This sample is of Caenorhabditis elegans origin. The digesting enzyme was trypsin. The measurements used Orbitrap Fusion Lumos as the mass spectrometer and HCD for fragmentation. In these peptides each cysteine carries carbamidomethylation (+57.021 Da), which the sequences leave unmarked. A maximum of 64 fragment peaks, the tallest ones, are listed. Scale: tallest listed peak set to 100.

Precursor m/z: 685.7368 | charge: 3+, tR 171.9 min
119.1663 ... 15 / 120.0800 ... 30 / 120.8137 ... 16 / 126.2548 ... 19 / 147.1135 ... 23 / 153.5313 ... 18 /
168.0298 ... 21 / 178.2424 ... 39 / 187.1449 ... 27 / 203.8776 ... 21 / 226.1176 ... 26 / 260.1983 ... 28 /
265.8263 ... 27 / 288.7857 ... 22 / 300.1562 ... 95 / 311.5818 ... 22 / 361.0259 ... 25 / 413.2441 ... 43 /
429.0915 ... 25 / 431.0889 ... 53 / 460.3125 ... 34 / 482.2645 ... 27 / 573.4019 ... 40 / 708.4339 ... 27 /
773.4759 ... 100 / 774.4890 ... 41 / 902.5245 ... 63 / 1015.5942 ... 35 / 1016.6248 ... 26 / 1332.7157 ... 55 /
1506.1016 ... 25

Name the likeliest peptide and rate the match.
IDALLVTLSNLEAEISLLK [0.99]

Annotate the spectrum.
ion	m/z
y1+	147.11
y3++	187.14
y2+	260.20
b3+	300.16
b4+	413.24
y4+	460.31
y5+	573.40
b7-H2O+	708.43
y7+	773.48
y8+	902.52
y9+	1015.59

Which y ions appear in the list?
y1, y2, y3, y4, y5, y7, y8 and y9.

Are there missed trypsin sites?
Missed cleavages: none.

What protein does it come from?
Intermediate filament protein ifa-1 (ifa-1, P90901), residues 172 to 190.